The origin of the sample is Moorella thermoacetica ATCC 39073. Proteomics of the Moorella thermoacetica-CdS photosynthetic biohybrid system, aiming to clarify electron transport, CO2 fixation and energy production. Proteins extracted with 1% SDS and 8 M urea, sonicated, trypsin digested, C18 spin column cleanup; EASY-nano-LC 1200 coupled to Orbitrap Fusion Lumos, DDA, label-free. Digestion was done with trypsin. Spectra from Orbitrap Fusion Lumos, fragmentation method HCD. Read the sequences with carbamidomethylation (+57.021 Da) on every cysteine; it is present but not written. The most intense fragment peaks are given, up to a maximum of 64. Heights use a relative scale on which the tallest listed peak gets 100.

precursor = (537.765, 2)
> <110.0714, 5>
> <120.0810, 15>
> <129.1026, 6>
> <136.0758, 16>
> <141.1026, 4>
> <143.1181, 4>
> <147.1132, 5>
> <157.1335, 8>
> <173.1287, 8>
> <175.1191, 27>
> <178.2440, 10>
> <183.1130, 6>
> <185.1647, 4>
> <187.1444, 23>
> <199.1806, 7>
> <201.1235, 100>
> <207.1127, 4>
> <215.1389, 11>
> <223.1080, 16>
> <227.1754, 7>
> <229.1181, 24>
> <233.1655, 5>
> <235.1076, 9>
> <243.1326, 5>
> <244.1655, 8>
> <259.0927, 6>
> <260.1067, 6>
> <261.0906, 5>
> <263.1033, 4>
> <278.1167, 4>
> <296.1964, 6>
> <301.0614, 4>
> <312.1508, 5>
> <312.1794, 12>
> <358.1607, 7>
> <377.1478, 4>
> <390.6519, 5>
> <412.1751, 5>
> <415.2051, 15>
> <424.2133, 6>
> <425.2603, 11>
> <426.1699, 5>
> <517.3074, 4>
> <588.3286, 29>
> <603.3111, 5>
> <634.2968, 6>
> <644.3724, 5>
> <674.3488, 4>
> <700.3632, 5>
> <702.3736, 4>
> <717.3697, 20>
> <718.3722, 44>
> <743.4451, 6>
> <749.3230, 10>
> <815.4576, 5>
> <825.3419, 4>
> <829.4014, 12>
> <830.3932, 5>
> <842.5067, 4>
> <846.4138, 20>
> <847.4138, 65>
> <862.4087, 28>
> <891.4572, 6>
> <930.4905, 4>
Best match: DLEEYLHR (confidence 0.99)
Mods: none
Elemental formula: C47H71N13O16
Share of listed intensity explained: 36%
Precursor neutral mass: 1073.515 Da
Order not shown by the fragments: D1-L2
Fragment assignments:
110.0714,immonium H
136.0758,immonium Y
175.1191,y1
201.1235,a2
229.1181,b2
312.1794,y2
358.1607,b3
425.2603,y3
588.3286,y4
717.3697,y5
846.4138,y6